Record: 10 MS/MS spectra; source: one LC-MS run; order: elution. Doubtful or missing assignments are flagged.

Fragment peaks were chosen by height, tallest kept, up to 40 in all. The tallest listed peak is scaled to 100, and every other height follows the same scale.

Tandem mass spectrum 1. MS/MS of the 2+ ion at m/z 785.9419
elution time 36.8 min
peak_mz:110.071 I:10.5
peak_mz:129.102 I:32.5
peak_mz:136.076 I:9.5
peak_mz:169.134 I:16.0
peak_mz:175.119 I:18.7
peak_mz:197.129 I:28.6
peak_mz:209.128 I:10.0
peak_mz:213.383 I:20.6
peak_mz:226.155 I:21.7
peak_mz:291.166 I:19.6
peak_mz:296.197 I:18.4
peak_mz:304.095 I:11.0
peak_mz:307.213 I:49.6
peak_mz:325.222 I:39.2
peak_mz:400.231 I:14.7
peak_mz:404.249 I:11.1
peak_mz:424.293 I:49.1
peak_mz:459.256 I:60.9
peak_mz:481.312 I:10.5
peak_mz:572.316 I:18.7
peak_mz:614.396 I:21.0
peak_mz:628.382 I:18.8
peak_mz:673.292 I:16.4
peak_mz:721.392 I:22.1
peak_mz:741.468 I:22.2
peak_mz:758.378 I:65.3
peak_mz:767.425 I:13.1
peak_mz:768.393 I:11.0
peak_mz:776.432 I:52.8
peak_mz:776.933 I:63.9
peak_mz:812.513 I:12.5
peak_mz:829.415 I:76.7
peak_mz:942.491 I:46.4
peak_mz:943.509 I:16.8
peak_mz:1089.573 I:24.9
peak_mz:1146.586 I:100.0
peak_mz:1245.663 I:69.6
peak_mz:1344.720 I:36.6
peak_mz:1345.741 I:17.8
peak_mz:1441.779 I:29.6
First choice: KPVVGFIAGETAPAGR at M+1
Certainty: very strong, 99%
Lower-ranked matches: none close
Elemental formula: C71H116N20O20
Bond coverage: 11 of 15
Assigned peaks:
ion	m/z
internal-PV-28	169.134
y1	175.119
internal-PV	197.129
b2-17	209.128
b2	226.155
internal-PVV	296.197
b3-18	307.213
b3	325.222
y4	400.231
b4	424.293
b5	481.312
y6	572.316
b6	628.382
y15(2+)	721.392
b7	741.468
y8	758.378
parent-18(2+)	776.432
parent-17(2+)	776.933
b8	812.513
y9	829.415
y10	942.491
y11	1089.573
y12	1146.586
y13	1245.663
y14	1344.720
y15	1441.779

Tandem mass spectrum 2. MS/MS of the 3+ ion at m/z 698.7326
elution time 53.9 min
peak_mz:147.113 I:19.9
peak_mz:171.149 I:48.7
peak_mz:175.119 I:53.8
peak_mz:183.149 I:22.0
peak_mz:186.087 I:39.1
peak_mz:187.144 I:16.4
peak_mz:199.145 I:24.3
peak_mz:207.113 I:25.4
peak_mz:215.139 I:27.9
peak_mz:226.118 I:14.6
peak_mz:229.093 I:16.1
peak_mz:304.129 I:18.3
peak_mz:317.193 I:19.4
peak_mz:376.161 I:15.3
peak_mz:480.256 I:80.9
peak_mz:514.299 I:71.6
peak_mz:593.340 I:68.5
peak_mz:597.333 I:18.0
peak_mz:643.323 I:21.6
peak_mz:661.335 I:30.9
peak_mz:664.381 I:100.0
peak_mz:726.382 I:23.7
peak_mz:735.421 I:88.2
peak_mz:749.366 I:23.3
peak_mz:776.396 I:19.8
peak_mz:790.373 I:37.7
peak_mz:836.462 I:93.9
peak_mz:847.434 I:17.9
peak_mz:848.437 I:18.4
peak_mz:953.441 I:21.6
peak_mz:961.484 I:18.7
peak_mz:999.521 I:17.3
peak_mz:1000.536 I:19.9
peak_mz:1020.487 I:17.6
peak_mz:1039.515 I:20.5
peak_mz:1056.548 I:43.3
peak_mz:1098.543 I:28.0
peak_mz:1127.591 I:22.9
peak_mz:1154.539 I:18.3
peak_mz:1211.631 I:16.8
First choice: VKTLIIGSGPAGYTAAIYAAR at M+1
Certainty: very strong, 99%
Lower-ranked matches: none close
Elemental formula: C96H157N25O27
Bond coverage: 10 of 20
Assigned peaks:
ion	m/z
y1	175.119
internal-TL-28	187.144
internal-TL	215.139
internal-GPA	226.118
y3	317.193
y4	480.256
y5	593.340
y6	664.381
y7	735.421
y8	836.462
y9	999.521
y10-17	1039.515
y10	1056.548
y11	1127.591

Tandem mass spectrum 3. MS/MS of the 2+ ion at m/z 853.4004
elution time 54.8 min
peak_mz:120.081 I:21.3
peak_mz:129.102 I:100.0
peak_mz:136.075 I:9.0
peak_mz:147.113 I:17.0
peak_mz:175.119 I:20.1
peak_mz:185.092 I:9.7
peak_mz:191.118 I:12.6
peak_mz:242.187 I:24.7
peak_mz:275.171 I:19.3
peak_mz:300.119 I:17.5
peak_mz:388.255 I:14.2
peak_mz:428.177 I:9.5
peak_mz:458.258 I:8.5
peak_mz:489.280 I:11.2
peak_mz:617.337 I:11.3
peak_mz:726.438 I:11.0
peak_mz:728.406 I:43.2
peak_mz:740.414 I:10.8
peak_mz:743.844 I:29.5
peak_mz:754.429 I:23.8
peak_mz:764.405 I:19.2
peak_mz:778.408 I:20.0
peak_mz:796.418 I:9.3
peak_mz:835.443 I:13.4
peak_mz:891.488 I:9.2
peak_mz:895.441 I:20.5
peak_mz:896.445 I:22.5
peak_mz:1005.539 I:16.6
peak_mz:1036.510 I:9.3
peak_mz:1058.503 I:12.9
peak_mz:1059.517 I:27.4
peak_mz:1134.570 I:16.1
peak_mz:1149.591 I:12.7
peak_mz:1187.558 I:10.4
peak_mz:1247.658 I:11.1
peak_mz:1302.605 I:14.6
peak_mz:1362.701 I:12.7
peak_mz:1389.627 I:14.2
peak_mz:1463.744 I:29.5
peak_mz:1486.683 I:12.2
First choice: AFPSDQ[Deamidated]YMFQSQVR at M+1
Certainty: moderate, 80%
Lower-ranked matches: AFPSDQYMFQSQVR at M+2 (very weak, 10%)
The 1 Da shift has two readings: isotope or deamidation.
Assigned peaks (top candidate):
ion	m/z
imm(F)	120.081
imm(Y)	136.075
y1	175.119
a2	191.118
internal-PSD	300.119
y4	489.280
y5	617.337
y12(2+)	743.844
y6	764.405
y7	895.441
y7 13C	896.445
y8	1058.503
y9	1187.558
y11	1389.627
y12	1486.683

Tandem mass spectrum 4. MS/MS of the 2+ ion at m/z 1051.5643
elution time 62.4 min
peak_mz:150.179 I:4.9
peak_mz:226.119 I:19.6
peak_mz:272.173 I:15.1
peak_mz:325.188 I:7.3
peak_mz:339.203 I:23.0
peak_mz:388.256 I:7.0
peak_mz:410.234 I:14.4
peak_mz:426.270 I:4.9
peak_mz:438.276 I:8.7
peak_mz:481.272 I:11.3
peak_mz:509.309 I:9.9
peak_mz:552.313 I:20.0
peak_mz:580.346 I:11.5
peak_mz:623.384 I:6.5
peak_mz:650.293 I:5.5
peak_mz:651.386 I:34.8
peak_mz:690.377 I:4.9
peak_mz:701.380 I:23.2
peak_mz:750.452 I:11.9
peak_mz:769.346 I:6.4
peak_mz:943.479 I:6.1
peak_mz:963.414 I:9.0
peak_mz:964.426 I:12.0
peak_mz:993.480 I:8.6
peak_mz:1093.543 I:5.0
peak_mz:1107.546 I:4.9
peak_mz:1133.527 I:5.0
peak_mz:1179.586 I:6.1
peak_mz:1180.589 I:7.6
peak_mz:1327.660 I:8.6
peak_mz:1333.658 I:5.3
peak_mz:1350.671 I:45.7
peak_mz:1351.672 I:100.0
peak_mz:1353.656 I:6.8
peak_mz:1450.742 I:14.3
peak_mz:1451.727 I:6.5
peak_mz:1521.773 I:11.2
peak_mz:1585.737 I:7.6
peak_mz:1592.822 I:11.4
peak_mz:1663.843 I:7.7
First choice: VPQLAAAVPFYGGQ[Deamidated]PTDGIAK at M+1
Certainty: weak, 55%
Lower-ranked matches: VPQLAAAVPFYGGQPTDGIAK at M+2 (very weak, 35%)
The 1 Da shift has two readings: isotope or deamidation.
Assigned peaks (top candidate):
ion	m/z
internal-PQ	226.119
b3	325.188
internal-PQL	339.203
y4	388.256
b4	438.276
b5	509.309
internal-PQLAAA	552.313
b6	580.346
b7	651.386
y7	701.380
b8	750.452
y11	1107.546
y13-18	1333.658
y13	1351.672
y14	1450.742
y15	1521.773
y16	1592.822
y17	1663.843

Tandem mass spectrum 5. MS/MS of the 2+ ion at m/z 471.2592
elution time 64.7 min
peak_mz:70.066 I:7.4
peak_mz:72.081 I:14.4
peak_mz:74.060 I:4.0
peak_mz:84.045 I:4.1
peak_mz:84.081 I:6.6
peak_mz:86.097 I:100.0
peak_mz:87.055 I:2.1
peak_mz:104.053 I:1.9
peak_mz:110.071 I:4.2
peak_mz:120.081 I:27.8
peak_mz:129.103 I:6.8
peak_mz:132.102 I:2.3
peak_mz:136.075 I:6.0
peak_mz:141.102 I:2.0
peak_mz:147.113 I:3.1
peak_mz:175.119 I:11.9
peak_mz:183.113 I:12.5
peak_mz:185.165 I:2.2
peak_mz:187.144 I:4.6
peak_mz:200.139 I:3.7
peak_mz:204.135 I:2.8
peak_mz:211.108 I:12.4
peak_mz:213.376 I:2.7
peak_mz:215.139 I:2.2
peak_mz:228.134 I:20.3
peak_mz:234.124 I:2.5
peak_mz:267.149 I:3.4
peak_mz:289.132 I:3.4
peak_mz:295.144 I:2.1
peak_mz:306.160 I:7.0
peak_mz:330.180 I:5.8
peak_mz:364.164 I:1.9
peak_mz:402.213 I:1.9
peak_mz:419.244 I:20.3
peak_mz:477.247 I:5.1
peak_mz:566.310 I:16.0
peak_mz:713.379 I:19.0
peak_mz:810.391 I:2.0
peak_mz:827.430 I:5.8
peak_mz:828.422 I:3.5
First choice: LNFFLMR at M+1
Certainty: very strong, 99%
Lower-ranked matches: none close
Elemental formula: C45H69N11O9S
Bond coverage: 6 of 6
Assigned peaks:
ion	m/z
imm(L/I)	86.097
imm(N)	87.055
imm(M)	104.053
imm(F)	120.081
y1	175.119
a2	200.139
b2-17	211.108
b2	228.134
internal-FF-28	267.149
y2-17	289.132
internal-FF	295.144
y2	306.160
y3-17	402.213
y3	419.244
y4	566.310
y5	713.379
y6-17	810.391
y6	827.430

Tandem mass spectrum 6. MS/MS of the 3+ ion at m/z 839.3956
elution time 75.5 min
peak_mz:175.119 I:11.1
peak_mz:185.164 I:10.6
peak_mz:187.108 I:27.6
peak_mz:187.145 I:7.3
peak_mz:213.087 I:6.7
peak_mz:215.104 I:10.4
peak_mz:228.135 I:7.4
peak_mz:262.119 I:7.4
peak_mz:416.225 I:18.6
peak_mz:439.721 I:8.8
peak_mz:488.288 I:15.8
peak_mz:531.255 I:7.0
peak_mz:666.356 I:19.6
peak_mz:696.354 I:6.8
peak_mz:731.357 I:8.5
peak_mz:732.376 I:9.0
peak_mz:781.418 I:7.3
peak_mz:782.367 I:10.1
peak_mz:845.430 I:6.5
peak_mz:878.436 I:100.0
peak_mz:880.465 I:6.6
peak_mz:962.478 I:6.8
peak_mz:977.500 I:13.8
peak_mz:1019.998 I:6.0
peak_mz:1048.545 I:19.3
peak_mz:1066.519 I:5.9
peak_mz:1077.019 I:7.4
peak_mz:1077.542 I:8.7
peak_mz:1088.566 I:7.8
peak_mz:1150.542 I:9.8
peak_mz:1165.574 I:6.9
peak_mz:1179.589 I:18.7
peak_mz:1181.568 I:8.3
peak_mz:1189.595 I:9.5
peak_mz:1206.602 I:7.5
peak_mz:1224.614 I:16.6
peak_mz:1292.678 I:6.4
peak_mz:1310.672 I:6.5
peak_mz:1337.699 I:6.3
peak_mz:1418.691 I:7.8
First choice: DVFN[Deamidated]DSFTGIHVDDATLYNEIK at M+2
Certainty: weak, 55%
Lower-ranked matches: none close
Assigned peaks:
ion	m/z
a2	187.108
b2	215.104
y5	666.356
y7	880.465
y9-18	1048.545
y19(2+)	1077.019
y20(2+)	1150.542
y10	1181.568

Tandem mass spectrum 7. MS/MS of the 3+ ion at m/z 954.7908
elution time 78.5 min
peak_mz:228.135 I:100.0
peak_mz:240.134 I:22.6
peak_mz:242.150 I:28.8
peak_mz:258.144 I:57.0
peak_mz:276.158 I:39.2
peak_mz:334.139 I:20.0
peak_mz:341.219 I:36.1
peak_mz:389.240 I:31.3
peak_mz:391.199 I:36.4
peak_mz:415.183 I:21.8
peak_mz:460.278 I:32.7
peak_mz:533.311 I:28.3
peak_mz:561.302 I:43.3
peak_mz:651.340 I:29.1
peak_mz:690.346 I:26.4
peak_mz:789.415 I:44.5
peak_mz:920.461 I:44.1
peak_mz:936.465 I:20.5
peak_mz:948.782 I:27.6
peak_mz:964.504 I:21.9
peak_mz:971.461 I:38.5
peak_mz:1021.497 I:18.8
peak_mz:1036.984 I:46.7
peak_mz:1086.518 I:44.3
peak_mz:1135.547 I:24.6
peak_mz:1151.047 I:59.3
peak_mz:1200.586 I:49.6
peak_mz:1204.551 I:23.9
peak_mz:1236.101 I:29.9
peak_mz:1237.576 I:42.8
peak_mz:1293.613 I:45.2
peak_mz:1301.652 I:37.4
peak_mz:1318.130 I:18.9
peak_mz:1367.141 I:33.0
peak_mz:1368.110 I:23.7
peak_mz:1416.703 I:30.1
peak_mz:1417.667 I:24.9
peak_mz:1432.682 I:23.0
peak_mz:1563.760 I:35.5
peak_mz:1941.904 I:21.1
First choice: KFDAVEVMTNYFDNEEERLAAIEK at M+1
Certainty: very strong, 99%
Lower-ranked matches: none close
Elemental formula: C126H193N31O43S
Bond coverage: 15 of 23
Assigned peaks:
ion	m/z
y2-18	258.144
y2	276.158
internal-FDA	334.139
y3	389.240
b3	391.199
internal-DAVE	415.183
y4	460.278
a5	533.311
b5	561.302
y11(2+)	651.340
b6	690.346
b7	789.415
b8	920.461
parent-17(3+)	948.782
y16(2+)	971.461
b9	1021.497
y17(2+)	1036.984
y18(2+)	1086.518
b10	1135.547
y19(2+)	1151.047
y20(2+)	1200.586
y21(2+)	1236.101
b22(2+)	1293.613
y11	1301.652
y23(2+)	1367.141
y12	1416.703
y13	1563.760
y16	1941.904

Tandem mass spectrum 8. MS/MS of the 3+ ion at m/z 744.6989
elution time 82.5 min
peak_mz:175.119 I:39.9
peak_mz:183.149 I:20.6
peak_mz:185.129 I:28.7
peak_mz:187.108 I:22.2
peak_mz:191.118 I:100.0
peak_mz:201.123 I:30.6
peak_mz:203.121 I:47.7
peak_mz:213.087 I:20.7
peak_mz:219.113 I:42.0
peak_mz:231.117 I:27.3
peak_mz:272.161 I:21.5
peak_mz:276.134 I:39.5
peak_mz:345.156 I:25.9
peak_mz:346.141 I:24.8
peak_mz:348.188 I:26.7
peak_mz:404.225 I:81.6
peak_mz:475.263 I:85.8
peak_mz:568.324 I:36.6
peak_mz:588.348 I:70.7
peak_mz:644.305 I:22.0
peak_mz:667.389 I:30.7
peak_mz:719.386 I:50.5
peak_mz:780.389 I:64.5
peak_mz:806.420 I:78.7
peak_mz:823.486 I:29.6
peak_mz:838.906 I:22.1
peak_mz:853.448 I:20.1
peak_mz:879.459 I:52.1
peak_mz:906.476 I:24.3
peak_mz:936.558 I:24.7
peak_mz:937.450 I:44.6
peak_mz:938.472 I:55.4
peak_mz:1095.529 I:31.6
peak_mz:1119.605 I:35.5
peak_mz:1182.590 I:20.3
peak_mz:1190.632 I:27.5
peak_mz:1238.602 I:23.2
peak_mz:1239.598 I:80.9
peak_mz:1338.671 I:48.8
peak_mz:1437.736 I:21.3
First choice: MVDLNAFTLESAMSMIAGTAR at M+3
Certainty: very strong, 99%
Lower-ranked matches: none close
Elemental formula: C94H157N25O31S3
Bond coverage: 11 of 20
Assigned peaks:
ion	m/z
y1	175.119
a2	203.121
b2	231.117
b3	346.141
y4	404.225
y5	475.263
y6	588.348
b6	644.305
y7	719.386
y8	806.420
y9	937.450
y11	1095.529

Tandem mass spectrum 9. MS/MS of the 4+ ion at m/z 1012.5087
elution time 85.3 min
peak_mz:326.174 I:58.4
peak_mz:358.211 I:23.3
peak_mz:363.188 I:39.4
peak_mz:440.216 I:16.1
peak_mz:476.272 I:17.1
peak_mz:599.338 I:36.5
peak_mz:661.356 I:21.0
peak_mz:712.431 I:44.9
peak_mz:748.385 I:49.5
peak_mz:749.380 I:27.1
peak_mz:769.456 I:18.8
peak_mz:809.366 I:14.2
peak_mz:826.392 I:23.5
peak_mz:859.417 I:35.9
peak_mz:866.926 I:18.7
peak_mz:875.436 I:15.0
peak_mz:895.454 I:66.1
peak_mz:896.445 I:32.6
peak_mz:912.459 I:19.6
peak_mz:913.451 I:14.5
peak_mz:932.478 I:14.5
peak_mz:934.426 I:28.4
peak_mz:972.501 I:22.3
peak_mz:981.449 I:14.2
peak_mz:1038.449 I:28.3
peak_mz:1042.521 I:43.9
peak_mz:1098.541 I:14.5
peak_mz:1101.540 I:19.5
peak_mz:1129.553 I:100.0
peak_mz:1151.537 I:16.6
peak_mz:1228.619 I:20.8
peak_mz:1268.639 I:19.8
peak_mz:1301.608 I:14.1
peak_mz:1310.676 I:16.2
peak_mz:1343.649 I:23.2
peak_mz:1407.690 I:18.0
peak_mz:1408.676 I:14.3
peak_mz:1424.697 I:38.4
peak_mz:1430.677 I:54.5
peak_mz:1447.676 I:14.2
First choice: IVLGSEIGPSGDANNPLDILLADNNLSDVSFFSNAIDTK at M+1
Certainty: very weak, 30%
Lower-ranked matches: IVLGSEIGPSGDANNPLDILLADN[Deamidated]NLSDVSFFSNAIDTK (very weak, 30%); IVLGSEIGPSGDANNPLDILLADNN[Deamidated]LSDVSFFSNAIDTK (very weak, 25%)
The 1 Da shift has two readings: isotope or deamidation.
Assigned peaks (top candidate):
ion	m/z
internal-PLD	326.174
y3	363.188
internal-NPLD	440.216
y4	476.272
b6	599.338
y6	661.356
b7	712.431
y7	748.385
b8	769.456
y8	895.454
y9	1042.521
y10	1129.553
y11	1228.619
b14	1310.676
y12	1343.649
b15-17	1407.690
b15	1424.697
y13	1430.677

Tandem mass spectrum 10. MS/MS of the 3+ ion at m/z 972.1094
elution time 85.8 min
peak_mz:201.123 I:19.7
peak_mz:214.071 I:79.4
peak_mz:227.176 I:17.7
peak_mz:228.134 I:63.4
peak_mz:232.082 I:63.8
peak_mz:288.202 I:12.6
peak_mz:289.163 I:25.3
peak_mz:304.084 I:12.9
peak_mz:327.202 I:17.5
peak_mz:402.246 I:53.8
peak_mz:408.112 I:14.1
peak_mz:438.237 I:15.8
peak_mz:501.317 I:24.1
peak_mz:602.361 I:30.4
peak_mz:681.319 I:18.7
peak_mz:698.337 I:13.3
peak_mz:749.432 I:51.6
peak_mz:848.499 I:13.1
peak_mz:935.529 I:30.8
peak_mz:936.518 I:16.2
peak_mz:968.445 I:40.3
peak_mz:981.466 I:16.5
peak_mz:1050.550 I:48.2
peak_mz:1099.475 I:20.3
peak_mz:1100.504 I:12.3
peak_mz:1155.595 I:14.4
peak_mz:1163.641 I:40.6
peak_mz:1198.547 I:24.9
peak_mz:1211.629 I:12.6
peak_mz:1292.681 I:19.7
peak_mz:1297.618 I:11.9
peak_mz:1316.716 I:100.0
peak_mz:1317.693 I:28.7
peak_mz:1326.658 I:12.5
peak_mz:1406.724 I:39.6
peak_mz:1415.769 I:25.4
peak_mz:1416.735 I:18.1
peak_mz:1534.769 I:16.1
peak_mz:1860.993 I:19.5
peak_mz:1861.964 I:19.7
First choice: SGFYHLFEFTSN[Deamidated]GEVVMPYEQEFR
Certainty: very weak, 35%
Lower-ranked matches: SGFYHLFEFTSNGEVVMPYEQEFR at M+1 (very weak, 20%)
The 1 Da shift has two readings: isotope or deamidation.
Assigned peaks (top candidate):
ion	m/z
y7	968.445
y8	1099.475
y9	1198.547
y10	1297.618

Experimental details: The sample comes from Maribacter sp. MAR_2009_72. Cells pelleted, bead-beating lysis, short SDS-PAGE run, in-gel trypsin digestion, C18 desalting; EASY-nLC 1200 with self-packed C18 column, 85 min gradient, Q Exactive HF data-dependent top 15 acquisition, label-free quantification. Digestion enzyme: trypsin. Spectra were recorded on Q Exactive HF using HCD fragmentation.